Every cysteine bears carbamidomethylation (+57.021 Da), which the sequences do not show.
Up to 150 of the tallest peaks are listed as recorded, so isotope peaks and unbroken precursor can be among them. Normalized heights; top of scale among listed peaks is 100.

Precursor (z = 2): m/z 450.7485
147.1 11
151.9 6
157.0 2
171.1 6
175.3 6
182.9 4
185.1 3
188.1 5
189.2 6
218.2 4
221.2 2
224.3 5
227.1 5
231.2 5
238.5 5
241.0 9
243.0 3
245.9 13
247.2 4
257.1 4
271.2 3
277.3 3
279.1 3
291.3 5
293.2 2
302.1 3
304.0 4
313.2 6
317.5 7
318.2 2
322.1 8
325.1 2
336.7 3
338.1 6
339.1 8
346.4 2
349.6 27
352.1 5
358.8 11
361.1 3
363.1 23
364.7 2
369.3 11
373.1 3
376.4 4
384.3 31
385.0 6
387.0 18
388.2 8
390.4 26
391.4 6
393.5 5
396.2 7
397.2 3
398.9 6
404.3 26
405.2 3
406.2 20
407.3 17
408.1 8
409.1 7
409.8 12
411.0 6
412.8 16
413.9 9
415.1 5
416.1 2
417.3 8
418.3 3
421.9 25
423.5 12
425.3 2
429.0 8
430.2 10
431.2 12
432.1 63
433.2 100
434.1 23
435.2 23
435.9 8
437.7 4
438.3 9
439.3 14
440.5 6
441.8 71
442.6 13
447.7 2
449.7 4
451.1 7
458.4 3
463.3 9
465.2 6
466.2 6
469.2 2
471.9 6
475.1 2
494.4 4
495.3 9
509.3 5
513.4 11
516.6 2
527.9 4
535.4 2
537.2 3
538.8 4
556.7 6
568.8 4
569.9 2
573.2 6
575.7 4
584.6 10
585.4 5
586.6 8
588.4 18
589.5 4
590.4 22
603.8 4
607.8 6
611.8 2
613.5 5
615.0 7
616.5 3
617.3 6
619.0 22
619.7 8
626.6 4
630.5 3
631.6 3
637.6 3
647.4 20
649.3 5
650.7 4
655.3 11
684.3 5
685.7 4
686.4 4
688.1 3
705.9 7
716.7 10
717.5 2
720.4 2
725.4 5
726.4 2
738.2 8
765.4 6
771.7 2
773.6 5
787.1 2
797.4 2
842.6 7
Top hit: IAQAEAAAR
Match confidence: confident, 99%
Lower-ranked matches: none close
Modifications: none
Molecular formula: C37H65N13O13
Calculated monoisotopic mass: 899.4825 Da
Mass error: -0.0 ppm
Explained intensity: 13%
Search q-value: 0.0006
Order not fixed by the main ion series: I1-A2, A8-R9
Fragment ions: b3 313.2; y7++ 358.8; b4 384.3; p-H2O++ 441.8; b5-H2O 495.3; b5 513.4; y6 588.4; y6 13C 589.5; b7 655.3

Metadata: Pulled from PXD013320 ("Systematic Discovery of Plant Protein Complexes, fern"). Source species: Ceratopteris richardii. The sample: run type: fraction series; material: frond extract; extract: native extract, size exclusion chromatography. Proteolytic enzyme: trypsin. The instrument in this experiment was Orbitrap Fusion. Low-resolution MS/MS; allow 0.5 m/z on fragment masses.